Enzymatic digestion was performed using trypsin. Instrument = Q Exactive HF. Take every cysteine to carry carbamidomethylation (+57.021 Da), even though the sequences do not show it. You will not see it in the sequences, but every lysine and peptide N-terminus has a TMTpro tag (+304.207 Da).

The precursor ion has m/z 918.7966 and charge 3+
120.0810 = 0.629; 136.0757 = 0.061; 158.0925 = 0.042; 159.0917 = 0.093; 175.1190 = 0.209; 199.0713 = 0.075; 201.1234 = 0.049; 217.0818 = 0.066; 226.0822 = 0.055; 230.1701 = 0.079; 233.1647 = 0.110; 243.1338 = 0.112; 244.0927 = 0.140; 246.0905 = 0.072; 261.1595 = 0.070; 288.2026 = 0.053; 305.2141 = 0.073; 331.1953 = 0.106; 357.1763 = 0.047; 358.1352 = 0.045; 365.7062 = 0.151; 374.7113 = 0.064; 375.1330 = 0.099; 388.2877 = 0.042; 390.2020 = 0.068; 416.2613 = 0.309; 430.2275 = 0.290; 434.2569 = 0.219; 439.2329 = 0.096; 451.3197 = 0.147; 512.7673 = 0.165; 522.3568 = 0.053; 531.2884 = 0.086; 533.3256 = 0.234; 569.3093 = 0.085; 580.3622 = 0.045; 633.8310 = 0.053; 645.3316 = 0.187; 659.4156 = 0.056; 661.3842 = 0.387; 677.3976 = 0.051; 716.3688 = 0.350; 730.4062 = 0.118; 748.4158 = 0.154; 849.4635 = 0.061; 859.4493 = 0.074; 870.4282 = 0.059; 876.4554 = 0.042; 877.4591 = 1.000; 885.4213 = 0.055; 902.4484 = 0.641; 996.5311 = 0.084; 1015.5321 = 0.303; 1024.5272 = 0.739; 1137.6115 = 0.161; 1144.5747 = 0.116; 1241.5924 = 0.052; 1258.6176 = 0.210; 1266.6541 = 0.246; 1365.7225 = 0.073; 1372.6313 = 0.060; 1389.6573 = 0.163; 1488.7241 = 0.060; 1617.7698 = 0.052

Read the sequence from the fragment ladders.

Precursor record: m/z 918.7966 | charge 3+ | neutral mass 2753.368 Da.

Stepping through the y ions from the C-terminus, beginning from water plus a proton (19.018):
y1 175.1190: +156.1012 = R
y2 288.2026: +113.0836 = L/I
y3 416.2613: +128.0587 = Q
y4 531.2884: +115.0271 = D
y5 645.3316: +114.0432 = N
y6 716.3688: +71.0372 = A
y7 902.4484: +186.0796 = W
y8 1015.5321: +113.0837 = L/I
y9 1144.5747: +129.0426 = E
y10 1258.6176: +114.0429 = N
y11 1389.6573: +131.0397 = M
y12 1488.7241: +99.0668 = V
y13 1617.7698: +129.0457 = E
Final y -> MH+: 1136.61 = an unread stretch

b series from the N-terminal end, starting value H+ (1.007):
b1 434.2569: +433.2496 = E with the terminal +304.21
b2 533.3256: +99.0687 = V
b3 661.3842: +128.0586 = Q
b4 748.4158: +87.0316 = S
b5 877.4591: +129.0433 = E
b6 1024.5272: +147.0681 = F
b7 1137.6115: +113.0843 = L/I
b8 1266.6541: +129.0426 = E
b9 1365.7225: +99.0684 = V

Spectrum assigned to EVQSEFIEVMNEIWANDQIR (calc. 2753.366 Da). Caveat: nothing in these steps tells L from I.

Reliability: almost certain, 99%
Matched peaks: b5+ = 877.46 | b6+ = 1024.53 | y7+ = 902.45 | Imm-F = 120.08 | b3+ = 661.38 | y6+ = 716.37 | y3+ = 416.26 | y8+ = 1015.53 | b8+ = 1266.65 | b2+ = 533.33 | b1+ = 434.26 | y10+ = 1258.62 | y1+ = 175.12 | y5+ = 645.33 | y11+ = 1389.66 | b7+ = 1137.61 | b4+ = 748.42 | internal NE = 244.09 | b4-H2O+ = 730.41 | y9+ = 1144.57 | internal IE = 243.13 | internal FI-CO = 233.16 | internal MNE = 375.13 | Imm-W = 159.09 | y4+ = 531.29 | a6+ = 996.53 | internal SE-H2O = 199.07 | b5-H2O+ = 859.45 | b9+ = 1365.72 | intact tag = 305.21 | internal MN = 246.09 | internal FI = 261.16 | internal EFI = 390.20 | internal SE = 217.08 | a5+ = 849.46 | y12+ = 1488.72 | y11-NH3+ = 1372.63 | y7-NH3+ = 885.42 | internal NE-H2O = 226.08 | y2+ = 288.20 | y10-NH3+ = 1241.59 | y13+ = 1617.77 | internal NEI = 357.18 | internal NDQ = 358.14 | y1-NH3+ = 158.09